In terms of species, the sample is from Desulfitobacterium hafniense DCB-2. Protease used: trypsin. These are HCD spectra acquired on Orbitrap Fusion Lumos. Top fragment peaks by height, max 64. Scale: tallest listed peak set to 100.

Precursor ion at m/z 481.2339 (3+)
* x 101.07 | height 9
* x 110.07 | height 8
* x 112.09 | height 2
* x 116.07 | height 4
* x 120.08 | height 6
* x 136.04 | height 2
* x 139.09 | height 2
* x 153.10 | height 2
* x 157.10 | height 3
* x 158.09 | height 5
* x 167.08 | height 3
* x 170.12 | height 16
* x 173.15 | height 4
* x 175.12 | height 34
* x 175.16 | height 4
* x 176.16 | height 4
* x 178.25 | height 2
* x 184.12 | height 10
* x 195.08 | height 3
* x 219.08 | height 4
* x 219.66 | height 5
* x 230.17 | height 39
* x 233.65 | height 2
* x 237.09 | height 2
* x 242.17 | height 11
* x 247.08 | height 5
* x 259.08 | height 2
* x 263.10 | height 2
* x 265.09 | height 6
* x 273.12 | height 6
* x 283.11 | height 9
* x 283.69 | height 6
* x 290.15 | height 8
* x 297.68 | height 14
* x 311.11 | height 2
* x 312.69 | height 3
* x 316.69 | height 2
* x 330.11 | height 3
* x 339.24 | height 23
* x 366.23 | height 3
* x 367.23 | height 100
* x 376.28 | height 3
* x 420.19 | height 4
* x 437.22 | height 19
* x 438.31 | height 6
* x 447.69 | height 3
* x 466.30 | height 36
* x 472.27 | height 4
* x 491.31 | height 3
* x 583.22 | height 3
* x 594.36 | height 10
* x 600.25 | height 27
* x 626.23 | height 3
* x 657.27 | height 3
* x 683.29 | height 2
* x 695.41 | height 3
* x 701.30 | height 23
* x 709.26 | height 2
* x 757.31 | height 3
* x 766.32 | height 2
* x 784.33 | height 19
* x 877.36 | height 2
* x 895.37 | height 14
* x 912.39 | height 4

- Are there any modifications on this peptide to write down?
  Yes (a TMT 6/10/11-plex tag on the N-terminus, oxidation on M4 and dioxidation on M6).

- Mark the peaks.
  [(175.12, "y1"), (290.15, "y2"), (437.22, "y3"), (600.25, "y4"), (701.30, "y5"), (367.23, "b1"), (184.12, "b1++"), (466.30, "b2"), (233.65, "b2++"), (594.36, "b3"), (297.68, "b3++"), (158.09, "y1-NH3"), (273.12, "y2-NH3"), (420.19, "y3-NH3"), (583.22, "y4-NH3"), (683.29, "y5-H2O"), (784.33, "y6-CH4SO"), (912.39, "y7-CH4SO"), (339.24, "a1"), (438.31, "a2"), (237.09, "int. TM(diox)-CO"), (247.08, "int. TM(diox)-H2O"), (263.10, "int. FD"), (265.09, "int. TM(diox)"), (283.11, "int. M(diox)F-CO"), (311.11, "int. M(diox)F"), (101.07, "imm. Q"), (110.07, "imm. H"), (112.09, "imm. R-NH3"), (120.08, "imm. F"), (230.17, "tag ion")]

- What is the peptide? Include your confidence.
  (tmt)-HVQM(ox)TM(diox)FDR - 90%

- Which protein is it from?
  GTPase Obg (obg, B8FUR9), residues 374 to 382.

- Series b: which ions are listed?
  b1, b2 and b3.

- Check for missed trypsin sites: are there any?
  None.